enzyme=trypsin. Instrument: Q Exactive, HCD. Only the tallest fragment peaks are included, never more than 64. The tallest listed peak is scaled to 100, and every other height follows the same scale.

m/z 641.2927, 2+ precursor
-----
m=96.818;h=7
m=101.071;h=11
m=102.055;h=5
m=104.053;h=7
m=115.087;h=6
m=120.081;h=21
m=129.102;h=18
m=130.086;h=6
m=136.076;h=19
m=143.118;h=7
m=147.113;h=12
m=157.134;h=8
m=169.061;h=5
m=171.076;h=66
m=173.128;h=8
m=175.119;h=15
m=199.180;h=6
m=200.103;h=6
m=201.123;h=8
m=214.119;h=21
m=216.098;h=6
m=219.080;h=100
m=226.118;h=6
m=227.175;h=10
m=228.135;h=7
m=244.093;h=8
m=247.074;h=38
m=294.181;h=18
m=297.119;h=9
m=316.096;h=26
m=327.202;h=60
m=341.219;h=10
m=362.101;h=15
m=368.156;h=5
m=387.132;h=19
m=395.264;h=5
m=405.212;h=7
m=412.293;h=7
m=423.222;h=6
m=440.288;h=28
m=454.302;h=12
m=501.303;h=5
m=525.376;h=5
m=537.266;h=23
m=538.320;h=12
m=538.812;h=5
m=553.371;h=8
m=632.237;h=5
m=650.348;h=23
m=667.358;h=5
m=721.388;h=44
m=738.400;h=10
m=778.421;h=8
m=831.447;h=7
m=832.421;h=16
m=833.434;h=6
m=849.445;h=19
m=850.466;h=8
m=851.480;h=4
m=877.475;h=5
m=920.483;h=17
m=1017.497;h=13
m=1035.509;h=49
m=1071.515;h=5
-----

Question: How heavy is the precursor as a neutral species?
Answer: Using (m/z − 1.00728) × 2, the mass is 1280.571 Da.

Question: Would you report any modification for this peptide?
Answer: Yes. On the peptide: formylation on S3.

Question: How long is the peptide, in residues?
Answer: 11 amino acid residues.

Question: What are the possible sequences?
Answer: DMS[Formyl]AQALNEFK
Confidence: highly likely, 90%

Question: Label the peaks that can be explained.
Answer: y1 (147.113), y2 (294.181), y3 (423.222), y4 (537.266), y5 (650.348), y6 (721.388), y7 (849.445), y8 (920.483), y9 (1035.509), b2 (247.074), b3 (362.101), b6 (632.237), y1-18 (129.102), y1-17 (130.086), y3-18 (405.212), y7-17 (832.421), y9-18 (1017.497), a2 (219.080), int AQ (200.103), int NE-28 (216.098), int LN (228.135), int NE (244.093), Imm-Q (101.071), Imm-E (102.055), Imm-M (104.053), Imm-F (120.081)

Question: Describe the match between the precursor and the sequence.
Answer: Calc. m/z 641.2926, error +0.1 ppm.

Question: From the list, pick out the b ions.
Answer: b2, b3 and b6.